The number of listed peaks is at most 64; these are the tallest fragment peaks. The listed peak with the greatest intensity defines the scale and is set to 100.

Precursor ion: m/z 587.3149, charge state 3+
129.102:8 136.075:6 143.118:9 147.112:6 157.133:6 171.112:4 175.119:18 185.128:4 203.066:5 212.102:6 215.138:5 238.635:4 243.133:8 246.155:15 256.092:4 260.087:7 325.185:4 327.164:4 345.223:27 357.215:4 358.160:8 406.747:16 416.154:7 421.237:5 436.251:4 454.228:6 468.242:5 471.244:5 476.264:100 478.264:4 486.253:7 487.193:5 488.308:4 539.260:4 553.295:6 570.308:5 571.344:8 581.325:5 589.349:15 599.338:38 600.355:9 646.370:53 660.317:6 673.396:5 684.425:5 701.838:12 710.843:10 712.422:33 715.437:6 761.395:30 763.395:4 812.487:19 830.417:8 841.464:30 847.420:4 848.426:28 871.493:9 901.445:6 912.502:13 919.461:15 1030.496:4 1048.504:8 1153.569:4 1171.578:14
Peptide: KLDEIIEASDGIMVAR
Probability correct: 0.99
Not ruled out: nothing close
Calculated monoisotopic mass: 1758.9186 Da; Precursor mass error: +2.4 ppm; Explained intensity: 74%; Bonds covered: 13 of 15; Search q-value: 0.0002; Neutral mass: 1758.923 Da; Residues whose order the peaks leave open: K1-D3
Peak annotations:
143.12  internal GI-CO
171.11  internal GI
175.12  y1
203.07  internal SD
215.14  internal EI-CO
238.64  y4²⁺
243.13  internal EI
246.16  y2
260.09  internal SDG
345.22  y3
357.22  b3
358.16  internal LDE
421.24  b7²⁺
468.24  b4-H2O
471.24  internal LDEI
476.26  y4
486.25  b4
571.34  a5
581.33  b5-H2O
589.35  y5
599.34  b5
646.37  y6
684.43  a6
712.42  b6
761.40  y7
830.42  y8-H2O
841.46  b7
848.43  y8
901.45  y9-H2O
912.50  b8
919.46  y9
1030.50  y10-H2O
1048.50  y10
1153.57  b11-H2O
1171.58  b11

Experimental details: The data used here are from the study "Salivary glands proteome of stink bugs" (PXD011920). Digestion enzyme: trypsin. Spectra were acquired on Q Exactive Plus.